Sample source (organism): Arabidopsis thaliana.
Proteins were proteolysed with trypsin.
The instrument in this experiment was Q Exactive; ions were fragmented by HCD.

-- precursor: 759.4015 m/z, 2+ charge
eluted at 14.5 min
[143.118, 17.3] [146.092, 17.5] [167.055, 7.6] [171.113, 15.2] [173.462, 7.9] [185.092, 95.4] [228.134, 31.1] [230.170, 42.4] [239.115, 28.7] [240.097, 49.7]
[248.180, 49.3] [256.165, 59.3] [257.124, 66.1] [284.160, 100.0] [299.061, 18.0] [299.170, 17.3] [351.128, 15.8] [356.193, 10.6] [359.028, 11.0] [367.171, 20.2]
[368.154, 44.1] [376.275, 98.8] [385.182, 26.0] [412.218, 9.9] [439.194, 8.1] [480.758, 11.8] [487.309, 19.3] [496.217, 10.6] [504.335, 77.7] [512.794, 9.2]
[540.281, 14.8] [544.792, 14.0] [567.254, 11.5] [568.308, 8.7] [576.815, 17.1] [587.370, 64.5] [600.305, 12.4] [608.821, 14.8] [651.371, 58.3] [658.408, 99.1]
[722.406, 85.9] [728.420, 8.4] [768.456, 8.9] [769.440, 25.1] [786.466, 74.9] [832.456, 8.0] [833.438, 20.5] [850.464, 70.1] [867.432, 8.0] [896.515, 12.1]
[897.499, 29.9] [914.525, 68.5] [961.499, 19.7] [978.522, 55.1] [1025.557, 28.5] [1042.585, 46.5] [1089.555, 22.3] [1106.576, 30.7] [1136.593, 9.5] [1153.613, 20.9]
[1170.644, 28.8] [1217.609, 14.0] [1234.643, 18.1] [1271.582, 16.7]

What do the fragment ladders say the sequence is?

With m/z 759.4015 and charge 2+, the precursor has a neutral mass of 1516.788 Da.

y ions read from the C-terminal end; the starting point is water plus a proton (19.018):
y1 376.275: +357.257 = K(+229.16)
y2 504.335: +128.060 = Q
y3 651.371: +147.036 = M(+15.99)
y4 722.406: +71.035 = A
y5 850.464: +128.058 = Q
y6 978.522: +128.058 = Q
y7 1106.576: +128.054 = Q
y8 1234.643: +128.067 = Q
From the end of the y ladder to the whole peptide (MH+): 283.15 = a gap, left open

b series, read from the N-terminus, beginning at a proton (1.007):
b2 185.092: +184.085 = a gap that fits P + S (order open)
b3 284.160: +99.068 = V
b4 412.218: +128.058 = Q
b5 540.281: +128.063 = Q
b? 867.432: +327.151 = a gap, left open
From the last b ion up to MH+ less water: 632.35 = a gap, left open

So far the sequence reads [gap 184.085]VQQQQAM[Oxidation]QK[TMT6plex], with masses in place of the unread parts.

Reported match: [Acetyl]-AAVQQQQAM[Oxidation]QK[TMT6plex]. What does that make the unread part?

184.085: [Acetyl]-AA, 184.085 by calculation
Peptide mass: 1516.787 Da (calculated).

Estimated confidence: 99%
Fragment ions: 143.12 = int(AV-CO), 171.11 = int(AV), 185.09 = b2, 228.13 = int(VQ), 230.17 = intact tag, 256.17 = a3, 257.12 = int(QQ), 284.16 = b3, 299.17 = int(AVQ), 356.19 = int(VQQ), 376.28 = y1, 385.18 = int(QQQ), 412.22 = b4, 487.31 = y2-NH3, 504.34 = y2, 540.28 = b5, 587.37 = y3-CH4SO, 651.37 = y3, 658.41 = y4-CH4SO, 722.41 = y4, 786.47 = y5-CH4SO, 833.44 = y5-NH3, 850.46 = y5, 867.43 = b8, 914.53 = y6-CH4SO, 961.50 = y6-NH3, 978.52 = y6, 1042.59 = y7-CH4SO, 1089.56 = y7-NH3, 1106.58 = y7, 1170.64 = y8-CH4SO, 1217.61 = y8-NH3, 1234.64 = y8